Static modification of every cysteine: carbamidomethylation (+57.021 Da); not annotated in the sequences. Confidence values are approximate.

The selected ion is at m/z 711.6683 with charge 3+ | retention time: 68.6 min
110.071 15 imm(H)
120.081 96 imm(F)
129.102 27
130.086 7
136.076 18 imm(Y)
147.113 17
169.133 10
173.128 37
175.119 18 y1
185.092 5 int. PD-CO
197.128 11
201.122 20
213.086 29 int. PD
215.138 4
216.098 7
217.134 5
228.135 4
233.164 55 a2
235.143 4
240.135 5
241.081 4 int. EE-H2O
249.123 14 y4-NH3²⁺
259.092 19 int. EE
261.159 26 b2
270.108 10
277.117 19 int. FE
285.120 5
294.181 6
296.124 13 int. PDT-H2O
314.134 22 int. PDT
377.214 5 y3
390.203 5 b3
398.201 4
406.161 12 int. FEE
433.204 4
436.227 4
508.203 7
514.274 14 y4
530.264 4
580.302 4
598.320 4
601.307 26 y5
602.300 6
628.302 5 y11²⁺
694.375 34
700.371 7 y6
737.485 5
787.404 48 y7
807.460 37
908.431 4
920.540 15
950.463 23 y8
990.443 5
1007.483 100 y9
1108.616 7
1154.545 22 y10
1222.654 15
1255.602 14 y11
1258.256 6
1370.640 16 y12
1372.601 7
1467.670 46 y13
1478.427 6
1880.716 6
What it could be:
- LFEEFPDTFGYSVSHTTR: 0.99
Elemental formula: C98H137N23O31 | Precursor mass error: -0.9 ppm | Matched intensity: 66% | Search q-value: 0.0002 | Protein: guanylate kinase (LOC552023, A0A7M7L5D1) | Residues: 47-64 | Order taken from the database: L1-F2, E4-F5

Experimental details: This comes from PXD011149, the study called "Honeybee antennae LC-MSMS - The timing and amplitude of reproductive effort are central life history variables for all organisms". This sample is of Apis mellifera origin. The digesting enzyme was trypsin. MS/MS acquired on Q Exactive.